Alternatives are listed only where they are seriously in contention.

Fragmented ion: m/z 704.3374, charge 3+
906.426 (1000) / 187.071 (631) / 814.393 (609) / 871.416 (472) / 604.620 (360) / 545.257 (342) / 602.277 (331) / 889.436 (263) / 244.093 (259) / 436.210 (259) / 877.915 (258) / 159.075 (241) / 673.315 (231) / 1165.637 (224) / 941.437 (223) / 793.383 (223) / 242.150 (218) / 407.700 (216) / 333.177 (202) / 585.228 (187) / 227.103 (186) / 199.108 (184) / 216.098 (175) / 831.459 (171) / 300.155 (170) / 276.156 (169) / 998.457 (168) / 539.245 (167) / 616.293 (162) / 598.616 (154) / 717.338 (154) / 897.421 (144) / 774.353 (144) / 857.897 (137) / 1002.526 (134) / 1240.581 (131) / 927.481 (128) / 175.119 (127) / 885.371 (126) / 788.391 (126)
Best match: GELPEGWDKDLPTAGPDE(cam)K [long shot, 35%] / GELPEGWDKDLPTAGPD(cam)EK [long shot, 30%]
Measured neutral mass: 2109.990 Da
Peak identities (top candidate): y(2) 333.177, y(4) 545.257, y(5) 602.277, y(6) 673.315, y(8) 871.416, y(8)^2 436.210, y(14)^2 793.383, y(15)^2 857.897, y(16)^2 906.426, y(16)^3 604.620, b(2) 187.071, b(3) 300.155, b(11) 1240.581, y(16)-H2O^2 897.421, a(2) 159.075, PT internal 199.108, PE internal 227.103, PTAGPD internal 539.245, PEGWD internal 585.228

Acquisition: Sample conditions: organism: Synechococcus; treatment: cyanophage infection. The protease used was trypsin. Instrument = Q Exactive; fragmentation = HCD.